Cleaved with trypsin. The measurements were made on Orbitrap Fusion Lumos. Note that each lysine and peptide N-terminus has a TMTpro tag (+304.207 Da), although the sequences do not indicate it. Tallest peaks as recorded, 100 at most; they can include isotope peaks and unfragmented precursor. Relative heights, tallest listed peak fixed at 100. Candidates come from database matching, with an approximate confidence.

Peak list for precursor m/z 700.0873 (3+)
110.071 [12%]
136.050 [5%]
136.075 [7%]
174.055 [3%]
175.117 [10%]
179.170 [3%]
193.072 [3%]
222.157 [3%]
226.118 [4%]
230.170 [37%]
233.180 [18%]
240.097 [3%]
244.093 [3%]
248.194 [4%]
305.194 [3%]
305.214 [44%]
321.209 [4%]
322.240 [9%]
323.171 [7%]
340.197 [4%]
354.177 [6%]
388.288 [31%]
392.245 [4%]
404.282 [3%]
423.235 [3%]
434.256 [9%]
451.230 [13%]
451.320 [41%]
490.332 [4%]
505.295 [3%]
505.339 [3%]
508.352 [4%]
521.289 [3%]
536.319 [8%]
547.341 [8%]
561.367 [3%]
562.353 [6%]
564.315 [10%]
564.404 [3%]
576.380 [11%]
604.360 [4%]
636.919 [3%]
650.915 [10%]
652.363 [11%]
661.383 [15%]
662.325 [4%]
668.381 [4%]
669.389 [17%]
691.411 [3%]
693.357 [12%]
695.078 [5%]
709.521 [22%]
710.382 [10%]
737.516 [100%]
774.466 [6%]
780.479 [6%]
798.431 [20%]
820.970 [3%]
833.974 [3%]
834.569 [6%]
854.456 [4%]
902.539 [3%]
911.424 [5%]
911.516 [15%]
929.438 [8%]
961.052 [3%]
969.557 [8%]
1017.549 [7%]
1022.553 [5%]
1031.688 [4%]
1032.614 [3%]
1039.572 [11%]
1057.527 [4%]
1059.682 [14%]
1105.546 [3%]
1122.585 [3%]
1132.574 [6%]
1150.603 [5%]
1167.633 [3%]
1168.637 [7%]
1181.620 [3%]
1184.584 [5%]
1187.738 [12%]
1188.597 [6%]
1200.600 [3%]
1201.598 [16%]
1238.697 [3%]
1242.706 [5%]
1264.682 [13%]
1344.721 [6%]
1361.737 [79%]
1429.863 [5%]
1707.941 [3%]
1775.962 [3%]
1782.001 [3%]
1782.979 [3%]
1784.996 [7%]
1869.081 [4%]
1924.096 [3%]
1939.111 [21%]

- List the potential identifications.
  KPPQQLEW(+31.99)K
Confidence: 0.90

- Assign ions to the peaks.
  internal-PQ	226.12
cleaved tag	305.21
internal-PPQ	323.17
internal-PQQ	354.18
internal-PPQQ	451.23
y1	451.32
internal-PPQQL	564.32
b6++	650.92
y2-NH3	652.36
y2	669.39
internal-PPQQLE	693.36
a1	709.52
b1	737.52
y3	798.43
b2	834.57
y4	911.52
y5-NH3	1022.55
a4	1031.69
y5	1039.57
b4	1059.68
y6-NH3	1150.60
y6	1167.63
b5	1187.74
y7	1264.68
y8-NH3	1344.72
y8	1361.74
b7	1429.86

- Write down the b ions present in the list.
  b1, b2, b4, b5, b6 and b7.

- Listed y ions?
  y1, y2, y3, y4, y5, y6, y7 and y8.